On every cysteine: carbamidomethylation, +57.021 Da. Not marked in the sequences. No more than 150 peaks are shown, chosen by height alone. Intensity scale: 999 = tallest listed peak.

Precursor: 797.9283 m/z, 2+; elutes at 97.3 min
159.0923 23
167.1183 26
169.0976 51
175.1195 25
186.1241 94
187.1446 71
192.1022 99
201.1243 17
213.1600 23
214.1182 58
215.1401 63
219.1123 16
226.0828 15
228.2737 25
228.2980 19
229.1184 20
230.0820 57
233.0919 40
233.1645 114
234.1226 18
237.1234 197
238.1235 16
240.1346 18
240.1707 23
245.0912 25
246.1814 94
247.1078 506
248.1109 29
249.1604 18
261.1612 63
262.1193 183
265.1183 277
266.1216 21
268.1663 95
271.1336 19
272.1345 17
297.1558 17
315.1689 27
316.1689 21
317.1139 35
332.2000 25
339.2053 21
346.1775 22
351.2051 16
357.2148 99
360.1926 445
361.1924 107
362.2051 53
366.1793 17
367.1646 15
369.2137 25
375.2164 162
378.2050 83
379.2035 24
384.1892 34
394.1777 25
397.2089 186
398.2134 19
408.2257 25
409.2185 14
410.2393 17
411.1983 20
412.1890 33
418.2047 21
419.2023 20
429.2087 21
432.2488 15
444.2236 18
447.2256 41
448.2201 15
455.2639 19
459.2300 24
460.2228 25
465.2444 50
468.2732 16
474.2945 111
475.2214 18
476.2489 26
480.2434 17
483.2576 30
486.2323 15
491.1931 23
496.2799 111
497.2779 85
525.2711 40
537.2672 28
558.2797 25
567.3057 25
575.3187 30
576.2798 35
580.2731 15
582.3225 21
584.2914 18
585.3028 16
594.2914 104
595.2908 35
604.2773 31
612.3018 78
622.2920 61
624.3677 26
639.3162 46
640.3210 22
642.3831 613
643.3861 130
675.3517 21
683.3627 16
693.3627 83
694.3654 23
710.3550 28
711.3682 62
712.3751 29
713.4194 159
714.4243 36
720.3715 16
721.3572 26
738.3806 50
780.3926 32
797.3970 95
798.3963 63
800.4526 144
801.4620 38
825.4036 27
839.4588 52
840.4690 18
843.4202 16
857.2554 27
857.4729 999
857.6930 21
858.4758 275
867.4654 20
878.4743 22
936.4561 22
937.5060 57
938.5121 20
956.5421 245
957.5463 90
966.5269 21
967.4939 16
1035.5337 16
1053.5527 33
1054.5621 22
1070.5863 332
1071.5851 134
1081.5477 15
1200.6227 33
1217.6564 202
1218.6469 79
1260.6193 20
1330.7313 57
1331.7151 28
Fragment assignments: 246.1814 is y2+ +VK | 474.2945 is y4+ +VE | 642.3831 is y6+ +PA | 713.4194 is y7+ +A | 357.2148 is y7++ | 800.4526 is y8+ +S | 857.4729 is y9+ +G | 956.5421 is y10+ +V | 1070.5863 is y11+ +N | 1217.6564 is y12+ +F | 1330.7313 is y13+ +L | 265.1183 is b2+ +YT | 378.2050 is b3+ +L | 525.2711 is b4+ +F | 639.3162 is b5+ +N | 738.3806 is b6+ +V | 624.3677 is y6-H2O+ | 839.4588 is y9-H2O+ | 1053.5527 is y11-NH3+ | 1200.6227 is y12-NH3+ | 247.1078 is b2-H2O+ | 360.1926 is b3-H2O+ | 622.2920 is b5-NH3+ | 720.3715 is b6-H2O+ | 721.3572 is b6-NH3+ | 936.4561 is b9-NH3+ | 237.1234 is a2+ | 497.2779 is a4+ | 169.0976 is int. AP | 186.1241 is int. NV-CO | 187.1446 is int. TL-CO | 201.1243 is int. VE-CO | 214.1182 is int. NV | 215.1401 is int. TL | 229.1184 is int. VE | 233.1645 is int. LF-CO | 234.1226 is int. FN-CO | 240.1346 is int. APA | 261.1612 is int. LF | 262.1193 is int. FN | 268.1663 is int. PAV | 315.1689 is int. VGSA | 339.2053 is int. APAV | 362.2051 is int. TLF | 397.2089 is int. PAVE | 476.2489 is int. TLFN | 496.2799 is int. PAVEV | 248.1109 is b2-H2O+ M+1 | 266.1216 is b2+ M+1 | 361.1924 is b3-H2O+ M+1 | 398.2134 is int. PAVE M+1 | 640.3210 is b5+ M+1 | 643.3861 is y6+ M+1 | 714.4243 is y7+ M+1 | 801.4620 is y8+ M+1 | 840.4690 is y9-H2O+ M+1 | 858.4758 is y9+ M+1 | 957.5463 is y10+ M+1 | 1054.5621 is y11-NH3+ M+1 | 1071.5851 is y11+ M+1
Peptide matches:
#1 YTLFNVGSAPAVEVK	99%
Modified residues: none
Formula: C74H115N17O22
Calculated monoisotopic mass: 1593.8403 Da
Error: +1.1 ppm
Explained intensity: 73%
Backbone bonds with an ion: 10 of 14
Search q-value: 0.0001
Protein's organism: Bombyx mori

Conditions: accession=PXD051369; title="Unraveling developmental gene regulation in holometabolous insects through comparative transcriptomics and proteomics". Species sampled: Bombyx mori. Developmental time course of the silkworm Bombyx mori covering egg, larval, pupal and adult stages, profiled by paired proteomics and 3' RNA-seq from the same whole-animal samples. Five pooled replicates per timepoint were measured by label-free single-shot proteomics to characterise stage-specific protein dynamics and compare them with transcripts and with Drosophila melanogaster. Sample conditions: material: whole animal; time: egg, freshly laid (white); stage: egg. Digest: trypsin. For these measurements the instrument was Orbitrap Exploris 480 and fragmentation was done by HCD.